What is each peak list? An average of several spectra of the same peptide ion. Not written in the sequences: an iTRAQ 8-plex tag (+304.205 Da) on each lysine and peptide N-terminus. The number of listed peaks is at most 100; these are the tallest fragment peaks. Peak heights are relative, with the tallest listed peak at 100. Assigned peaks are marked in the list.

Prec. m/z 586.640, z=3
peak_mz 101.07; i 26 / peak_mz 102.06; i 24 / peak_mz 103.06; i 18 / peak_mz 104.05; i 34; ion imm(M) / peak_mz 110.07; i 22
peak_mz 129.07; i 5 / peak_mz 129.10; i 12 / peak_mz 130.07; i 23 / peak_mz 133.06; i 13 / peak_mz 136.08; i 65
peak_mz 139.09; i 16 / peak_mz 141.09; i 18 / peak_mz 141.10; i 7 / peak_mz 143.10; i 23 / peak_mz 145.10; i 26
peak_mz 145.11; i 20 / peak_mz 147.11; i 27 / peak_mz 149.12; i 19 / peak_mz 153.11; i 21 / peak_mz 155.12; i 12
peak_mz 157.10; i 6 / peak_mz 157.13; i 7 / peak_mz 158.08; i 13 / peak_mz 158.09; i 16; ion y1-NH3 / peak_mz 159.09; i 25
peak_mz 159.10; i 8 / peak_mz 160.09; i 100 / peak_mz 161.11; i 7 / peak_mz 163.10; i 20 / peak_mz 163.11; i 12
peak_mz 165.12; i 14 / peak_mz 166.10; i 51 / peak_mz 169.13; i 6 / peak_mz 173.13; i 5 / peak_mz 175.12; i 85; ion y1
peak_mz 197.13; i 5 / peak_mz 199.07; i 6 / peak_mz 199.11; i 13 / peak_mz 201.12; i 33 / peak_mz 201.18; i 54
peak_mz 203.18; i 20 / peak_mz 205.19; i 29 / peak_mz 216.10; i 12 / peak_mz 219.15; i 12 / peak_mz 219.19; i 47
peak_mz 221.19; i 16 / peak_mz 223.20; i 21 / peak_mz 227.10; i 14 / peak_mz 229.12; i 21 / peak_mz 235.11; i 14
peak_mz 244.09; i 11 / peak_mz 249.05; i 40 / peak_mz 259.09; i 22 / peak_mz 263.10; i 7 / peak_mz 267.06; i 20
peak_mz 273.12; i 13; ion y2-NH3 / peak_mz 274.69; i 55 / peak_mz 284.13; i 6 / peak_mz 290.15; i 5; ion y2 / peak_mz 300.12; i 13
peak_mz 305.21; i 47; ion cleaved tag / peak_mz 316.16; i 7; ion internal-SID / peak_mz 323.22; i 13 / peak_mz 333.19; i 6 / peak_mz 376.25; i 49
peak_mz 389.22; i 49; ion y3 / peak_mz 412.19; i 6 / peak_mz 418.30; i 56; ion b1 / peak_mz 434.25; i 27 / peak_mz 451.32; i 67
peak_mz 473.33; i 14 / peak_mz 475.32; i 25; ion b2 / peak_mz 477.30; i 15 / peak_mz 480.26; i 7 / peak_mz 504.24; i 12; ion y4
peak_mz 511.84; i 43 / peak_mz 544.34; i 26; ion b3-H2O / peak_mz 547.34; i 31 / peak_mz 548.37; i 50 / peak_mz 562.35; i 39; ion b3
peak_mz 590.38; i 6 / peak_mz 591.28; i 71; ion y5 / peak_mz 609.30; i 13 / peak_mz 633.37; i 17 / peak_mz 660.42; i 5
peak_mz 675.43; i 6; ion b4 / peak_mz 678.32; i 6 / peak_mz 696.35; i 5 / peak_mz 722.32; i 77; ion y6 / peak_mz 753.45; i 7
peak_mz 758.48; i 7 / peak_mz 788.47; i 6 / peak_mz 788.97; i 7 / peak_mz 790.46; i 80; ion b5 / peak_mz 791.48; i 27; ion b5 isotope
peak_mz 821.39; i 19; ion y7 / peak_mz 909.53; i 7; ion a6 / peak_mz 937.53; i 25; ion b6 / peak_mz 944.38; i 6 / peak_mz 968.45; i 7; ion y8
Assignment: LGSIDFVMSDVDR
Estimated probability: 0.99
Next best: -
Mods: only the fixed ones
Monoisotopic mass: 1756.8972 Da
Share of listed intensity explained: 32%
Cleavages seen: 12 of 12
Source protein: NADH-quinone oxidoreductase subunit C/D (nuoC, P33599)
Position in protein: 584-596
Protein's organism: Escherichia coli
Residues the ladder does not order: none

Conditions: Sample organism: Escherichia coli. Fragmentation type: HCD.